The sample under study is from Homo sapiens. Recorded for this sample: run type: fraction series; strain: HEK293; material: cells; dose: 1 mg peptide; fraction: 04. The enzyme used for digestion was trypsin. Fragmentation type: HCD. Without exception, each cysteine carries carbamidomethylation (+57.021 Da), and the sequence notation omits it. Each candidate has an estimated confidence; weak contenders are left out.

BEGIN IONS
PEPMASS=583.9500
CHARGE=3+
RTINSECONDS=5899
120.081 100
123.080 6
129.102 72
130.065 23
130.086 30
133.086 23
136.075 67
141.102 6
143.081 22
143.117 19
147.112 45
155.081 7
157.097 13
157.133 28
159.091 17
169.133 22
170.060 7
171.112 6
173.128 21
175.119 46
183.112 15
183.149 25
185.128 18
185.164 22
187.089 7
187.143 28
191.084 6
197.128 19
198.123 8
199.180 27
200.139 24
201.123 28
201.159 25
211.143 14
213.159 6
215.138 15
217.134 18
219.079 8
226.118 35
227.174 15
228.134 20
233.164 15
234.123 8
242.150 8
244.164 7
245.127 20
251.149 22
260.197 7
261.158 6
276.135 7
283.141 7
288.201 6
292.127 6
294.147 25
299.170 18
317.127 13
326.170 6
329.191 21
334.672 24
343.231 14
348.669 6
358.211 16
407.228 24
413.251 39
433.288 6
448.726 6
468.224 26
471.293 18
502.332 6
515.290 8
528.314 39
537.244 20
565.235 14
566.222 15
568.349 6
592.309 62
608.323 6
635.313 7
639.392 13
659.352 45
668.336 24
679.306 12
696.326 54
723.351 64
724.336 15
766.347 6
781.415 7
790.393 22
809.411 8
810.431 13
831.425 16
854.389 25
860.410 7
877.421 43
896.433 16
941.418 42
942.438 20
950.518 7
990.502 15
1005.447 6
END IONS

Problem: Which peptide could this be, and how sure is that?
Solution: {"PQGGQDILSMMGQLM[Oxidation]K": 0.99}

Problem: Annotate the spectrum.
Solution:
129.102: y1-H2O
130.086: y1-NH3
147.112: y1
198.123: a2
226.118: b2
276.135: y2-H2O
283.141: b3
294.147: y2
299.170: int(GQL)
317.127: int(MGQ)
343.231: y3-CH4SO
407.228: y3
468.224: b5
471.293: y4-CH4SO
528.314: y5-CH4SO
565.235: b6-H2O
566.222: b6-NH3
592.309: y5
659.352: y6-CH4SO
668.336: a7
679.306: b7-NH3
696.326: b7
723.351: y6
781.415: a8
790.393: y7-CH4SO
809.411: b8
854.389: y7
877.421: y8-CH4SO
896.433: b9
941.418: y8
990.502: y9-CH4SO

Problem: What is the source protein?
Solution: RuvB-like 1 (RUVBL1, Q9Y265), residues 250 to 265.

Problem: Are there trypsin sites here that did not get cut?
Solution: The peptide contains none.

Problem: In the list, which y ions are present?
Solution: y1, y2, y3, y5, y6, y7 and y8.

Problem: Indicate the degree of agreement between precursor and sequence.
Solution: Calculated m/z: 583.9493; error: +1.3 ppm.